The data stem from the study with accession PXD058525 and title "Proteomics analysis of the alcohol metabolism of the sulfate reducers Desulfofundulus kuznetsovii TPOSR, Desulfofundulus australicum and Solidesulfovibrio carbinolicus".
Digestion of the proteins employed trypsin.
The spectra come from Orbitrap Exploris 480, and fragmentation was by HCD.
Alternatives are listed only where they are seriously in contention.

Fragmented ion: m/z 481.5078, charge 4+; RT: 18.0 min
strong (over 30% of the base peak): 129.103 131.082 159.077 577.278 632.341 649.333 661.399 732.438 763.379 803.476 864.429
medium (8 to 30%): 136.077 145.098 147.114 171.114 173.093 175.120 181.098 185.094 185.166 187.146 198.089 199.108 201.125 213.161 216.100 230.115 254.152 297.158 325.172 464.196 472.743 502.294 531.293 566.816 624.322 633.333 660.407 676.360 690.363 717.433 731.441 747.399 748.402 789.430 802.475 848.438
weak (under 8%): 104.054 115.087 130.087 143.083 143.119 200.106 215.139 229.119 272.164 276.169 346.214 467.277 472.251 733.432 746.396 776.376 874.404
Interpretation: VIAQTYDEAGAEKRFPK
ID confidence: probable
Elemental formula: C86H135N23O27
Explained intensity: 14%
Protein: Uncharacterized protein (C3Y92_14695, A0A4P6HMW8)
Residues: 9-25
Residues the ladder does not order: V1-I2, A3-Y6, A9-P16
Assigned peaks:
| m/z | ion |
|---|---|
| 129.103 | y1-18 |
| 136.077 | Imm-Y |
| 624.322 | y11^2+ |
| 185.166 | a2 |
| 147.114 | y1 |
| 676.360 | b6 |
| 502.294 | y9^2+ |
| 566.816 | y10^2+ |
| 213.161 | b2 |
| 130.087 | y1-17 |